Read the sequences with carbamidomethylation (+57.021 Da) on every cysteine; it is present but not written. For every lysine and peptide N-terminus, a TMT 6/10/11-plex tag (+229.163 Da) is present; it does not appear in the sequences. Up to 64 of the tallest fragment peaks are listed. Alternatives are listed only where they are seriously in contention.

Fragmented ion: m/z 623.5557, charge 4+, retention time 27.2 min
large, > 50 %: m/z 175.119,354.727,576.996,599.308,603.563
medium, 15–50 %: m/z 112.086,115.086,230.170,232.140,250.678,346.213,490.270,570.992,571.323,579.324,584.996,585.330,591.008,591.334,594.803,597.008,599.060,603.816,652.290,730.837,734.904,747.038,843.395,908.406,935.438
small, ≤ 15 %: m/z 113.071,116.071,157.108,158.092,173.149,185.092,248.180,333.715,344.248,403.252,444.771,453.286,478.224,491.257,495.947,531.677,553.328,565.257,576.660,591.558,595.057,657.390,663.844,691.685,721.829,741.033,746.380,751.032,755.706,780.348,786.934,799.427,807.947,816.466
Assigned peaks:
175.12: y1
599.31: b8-H2O++
354.73: b4-H3PO4++
599.06: precursor-H3PO4++++
730.84: y13++
843.40: y15++
652.29: y6
230.17: tag ion
908.41: y8
112.09: imm(R-NH3)
565.26: y5
478.22: y4
403.25: b5-H3PO4++
157.11: y1-H2O
158.09: y1-NH3
721.83: y13-H2O++
780.35: y7
Putative IDs:
  RRPS(ph)PQPSPRDQQSSSSER (prob. 99%)
Mods: phosphorylation on S4
Elemental formula: C94[13C]4H165N35[15N]O38P
Error: +0.4 ppm
Intensity explained: 35%
Backbone bonds with an ion: 8 of 18
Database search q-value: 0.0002
From protein: Serine/arginine repetitive matrix protein 2 (SRRM2, Q9UQ35)
Organism: Homo sapiens
Precursor neutral mass: 2490.194 Da

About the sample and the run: Sample origin: Homo sapiens. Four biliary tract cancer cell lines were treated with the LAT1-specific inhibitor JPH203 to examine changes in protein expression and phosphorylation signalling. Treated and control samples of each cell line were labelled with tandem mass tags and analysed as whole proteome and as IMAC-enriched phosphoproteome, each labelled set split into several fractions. Sample conditions: strain: HuCCT1; material: biliary tract cancer cells; extract: IMAC phosphopeptide enrichment. The protease here was trypsin. Acquisition instrument: Q Exactive.